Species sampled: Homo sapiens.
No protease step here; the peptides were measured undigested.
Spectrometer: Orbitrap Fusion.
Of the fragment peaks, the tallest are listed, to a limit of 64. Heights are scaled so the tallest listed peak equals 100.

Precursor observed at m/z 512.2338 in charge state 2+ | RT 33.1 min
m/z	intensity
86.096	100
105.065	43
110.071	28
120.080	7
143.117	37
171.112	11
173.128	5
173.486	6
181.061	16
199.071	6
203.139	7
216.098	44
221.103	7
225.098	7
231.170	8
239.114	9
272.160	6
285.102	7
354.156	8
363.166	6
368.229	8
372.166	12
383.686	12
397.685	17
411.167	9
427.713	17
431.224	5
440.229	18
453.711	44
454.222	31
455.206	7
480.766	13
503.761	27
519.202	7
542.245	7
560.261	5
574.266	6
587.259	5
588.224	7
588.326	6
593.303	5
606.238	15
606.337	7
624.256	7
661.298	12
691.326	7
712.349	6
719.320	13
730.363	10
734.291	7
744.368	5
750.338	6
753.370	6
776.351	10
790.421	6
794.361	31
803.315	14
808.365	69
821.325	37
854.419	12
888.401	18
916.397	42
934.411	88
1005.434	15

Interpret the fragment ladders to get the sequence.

With a charge of 2+, the precursor at m/z 512.2338 amounts to 1022.453 Da as a neutral molecule.

y series | from C-terminus | start H2O + H+ (19.018):
y2 203.139: +184.121 = a gap, perhaps A + L/I
y? 574.266: +371.127 = residues not identified by this step
y? 661.298: +87.032 = S
y? 808.365: +147.067 = F
The whole peptide (MH+) lies 215.10 above the last y ion, matching a gap, perhaps N + T, or Q + S

From the N-terminus, the b series, with one proton (1.007) as its origin:
b2 216.098: +215.091 = a gap, perhaps N + T, or Q + S
b3 363.166: +147.068 = F
b5 587.259: +224.093 = a gap, perhaps H + S
b6 734.291: +147.032 = M(+15.99)
b7 821.325: +87.034 = S
b8 934.411: +113.086 = L/I
(MH+ - H2O) less the final b ion: 71.04 = A

Given the precursor mass, the b ion at 587.259 and the y ion at 574.266 break bonds that are 137.06 apart: H

Sequence with mass gaps: (215.091 Da)FSHM(ox)SLA. Leu and Ile weigh the same, so both are written L.

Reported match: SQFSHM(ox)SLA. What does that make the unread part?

- SQ: calculated 215.091, observed 215.091
The peptide's calculated mass is 1022.449 Da.

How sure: secure, 99%
Assigned peaks:
203.14 → y2
574.27 → y5
661.30 → y6
808.37 → y7
216.10 → b2
363.17 → b3
587.26 → b5
734.29 → b6
821.33 → b7
411.17 → b7^2+
934.41 → b8
272.16 → y3-18
744.37 → y7-64
199.07 → b2-17
803.32 → b7-18
916.40 → b8-18
225.10 → int. SH
285.10 → int. HM(ox)
354.16 → int. FSH-18
372.17 → int. FSH
519.20 → int. FSHM(ox)
86.10 → imm. L/I
110.07 → imm. H
120.08 → imm. F
Probably co-isolated: GLTM(ox)HTHIV (2+, m/z 512.77): b2 171.11, y2 231.17, y3 368.23, y5 606.34, y6 753.37, b7 794.36, y7 854.42